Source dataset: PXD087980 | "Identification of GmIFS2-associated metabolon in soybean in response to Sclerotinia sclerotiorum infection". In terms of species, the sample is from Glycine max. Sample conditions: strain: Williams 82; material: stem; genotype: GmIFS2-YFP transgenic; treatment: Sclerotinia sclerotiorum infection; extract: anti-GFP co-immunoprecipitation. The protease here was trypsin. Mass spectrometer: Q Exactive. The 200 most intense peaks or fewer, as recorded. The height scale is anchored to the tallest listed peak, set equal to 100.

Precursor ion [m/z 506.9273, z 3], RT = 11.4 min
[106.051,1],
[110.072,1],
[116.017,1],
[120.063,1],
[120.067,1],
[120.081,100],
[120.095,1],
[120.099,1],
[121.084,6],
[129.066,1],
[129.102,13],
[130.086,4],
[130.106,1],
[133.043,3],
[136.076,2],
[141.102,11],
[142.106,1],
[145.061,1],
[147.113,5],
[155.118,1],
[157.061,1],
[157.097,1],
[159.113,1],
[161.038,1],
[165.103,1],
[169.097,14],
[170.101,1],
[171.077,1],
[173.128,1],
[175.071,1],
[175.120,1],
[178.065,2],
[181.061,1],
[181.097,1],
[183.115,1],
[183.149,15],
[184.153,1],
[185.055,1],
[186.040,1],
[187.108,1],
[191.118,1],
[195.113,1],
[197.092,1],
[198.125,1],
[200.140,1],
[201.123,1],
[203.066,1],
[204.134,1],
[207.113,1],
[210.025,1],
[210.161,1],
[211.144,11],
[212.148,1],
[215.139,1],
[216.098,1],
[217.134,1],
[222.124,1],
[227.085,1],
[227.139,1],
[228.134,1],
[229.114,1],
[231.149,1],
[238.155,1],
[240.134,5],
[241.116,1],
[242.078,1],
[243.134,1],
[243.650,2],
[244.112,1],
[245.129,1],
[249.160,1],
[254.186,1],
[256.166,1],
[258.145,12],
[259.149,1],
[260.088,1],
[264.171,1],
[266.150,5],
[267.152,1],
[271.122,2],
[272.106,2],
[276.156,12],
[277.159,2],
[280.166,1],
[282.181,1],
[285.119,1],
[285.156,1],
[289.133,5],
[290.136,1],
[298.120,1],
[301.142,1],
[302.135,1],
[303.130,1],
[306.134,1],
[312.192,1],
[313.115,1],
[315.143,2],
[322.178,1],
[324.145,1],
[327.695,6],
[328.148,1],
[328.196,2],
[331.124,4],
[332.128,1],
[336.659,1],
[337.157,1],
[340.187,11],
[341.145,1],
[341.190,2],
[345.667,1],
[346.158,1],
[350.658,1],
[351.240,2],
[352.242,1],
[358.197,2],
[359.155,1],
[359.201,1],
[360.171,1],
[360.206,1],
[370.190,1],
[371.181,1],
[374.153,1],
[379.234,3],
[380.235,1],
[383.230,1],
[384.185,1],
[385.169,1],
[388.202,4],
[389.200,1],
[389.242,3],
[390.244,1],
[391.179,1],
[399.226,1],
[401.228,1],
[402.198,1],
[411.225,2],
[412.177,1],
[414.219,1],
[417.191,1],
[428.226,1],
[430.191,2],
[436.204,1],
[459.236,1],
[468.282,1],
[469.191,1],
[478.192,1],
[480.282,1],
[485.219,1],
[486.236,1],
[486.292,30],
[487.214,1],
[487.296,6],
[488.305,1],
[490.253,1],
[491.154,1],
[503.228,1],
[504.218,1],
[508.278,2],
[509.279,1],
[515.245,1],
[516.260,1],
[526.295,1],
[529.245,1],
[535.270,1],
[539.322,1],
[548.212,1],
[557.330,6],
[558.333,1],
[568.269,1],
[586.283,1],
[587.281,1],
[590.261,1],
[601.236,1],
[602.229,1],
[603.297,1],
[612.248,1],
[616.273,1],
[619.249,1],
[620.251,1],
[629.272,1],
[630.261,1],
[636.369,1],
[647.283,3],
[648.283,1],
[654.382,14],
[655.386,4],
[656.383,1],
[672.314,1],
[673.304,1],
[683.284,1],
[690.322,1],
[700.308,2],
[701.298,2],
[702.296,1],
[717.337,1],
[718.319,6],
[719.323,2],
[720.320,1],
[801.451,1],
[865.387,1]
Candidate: C[Carbamidomethyl]KVN[Deamidated]SGAFPAPIEK (confident, 99%)
Mods: carbamidomethylation on C1 and deamidation on N4 | Precursor error: +3.5 ppm | Explained intensity: 83% | Cleavages seen: 12 of 13 | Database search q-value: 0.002 | Residues the ladder does not order: C1-K2
Fragment ions: 120.081 [imm F]; 486.292 [y4]; 183.149 [PI-CO internal]; 654.382 [y6]; 169.097 [PA internal]; 129.102 [y1-H2O]; 276.156 [y2]; 258.145 [y2-H2O]; 340.187 [PIE internal]; 141.102 [PA-CO internal]; 211.144 [PI internal]; 327.695 [y6++]; 557.330 [y5]; 718.319 [b7]; 121.084 [imm F isotope]; 487.296 [y4 isotope]; 147.113 [y1]; 266.150 [PAP internal]; 289.133 [b2]; 655.386 [y6 isotope]; 331.124 [N[Deamidated]SGA internal]; 388.202 [b3]; 130.086 [y1-NH3]; 389.242 [y3]; 647.283 [b6]; 379.234 [PAPI internal]; 133.043 [a1]; 272.106 [b2-NH3]; 508.278 [PAPIE internal]; 700.308 [b7-H2O]; 328.196 [y6++ isotope]; 341.190 [PIE internal isotope]; 719.323 [b7 isotope]; 271.122 [b2-H2O]; 243.650 [y4++]; 701.298 [b7-NH3]; 411.225 [APIE internal]; 315.143 [b6-H2O++]; 277.159 [y2 isotope]; 468.282 [y4-H2O]; 145.061 [SG internal]; 259.149 [y2-H2O isotope]; 558.333 [y5 isotope]; 260.088 [N[Deamidated]SG internal]; 242.078 [N[Deamidated]SG-H2O internal]; 503.228 [b4]; 282.181 [API internal]; 370.190 [b3-H2O]; 184.153 [PI-CO internal isotope]; 629.272 [b6-H2O]; 801.451 [y7]; 129.066 [GA internal]; 217.134 [FP-CO internal]; 245.129 [FP internal]; 539.322 [y5-H2O]; 690.322 [a7]; 216.098 [SGA internal]; 243.134 [IE internal]; 212.148 [PI internal isotope]; 203.066 [N[Deamidated]S internal]; 648.283 [b6 isotope]; 175.071 [N[Deamidated]S-CO internal]; 324.145 [b6++]; 509.279 [PAPIE internal isotope]; 170.101 [PA internal isotope]; 630.261 [b6-NH3]; 267.152 [PAP internal isotope]; 142.106 [PA-CO internal isotope]; 130.106 [y1-H2O isotope]; 865.387 [b8]; 590.261 [b5]; 185.055 [N[Deamidated]S-H2O internal]; 360.206 [a3]; 215.139 [IE-CO internal]; 380.235 [PAPI internal isotope]; 332.128 [N[Deamidated]SGA internal isotope]; 720.320 [b7 2nd isotope]; 359.155 [VN[Deamidated]SG internal]; 485.219 [b4-H2O]; 636.369 [y6-H2O]; 322.178 [PIE-H2O internal]; 390.244 [y3 isotope]; 350.658 [b7-H2O++]; 702.296 [b7-NH3 isotope]; 302.135 [VN[Deamidated]S internal]; 290.136 [b2 isotope]; 401.228 [y7++]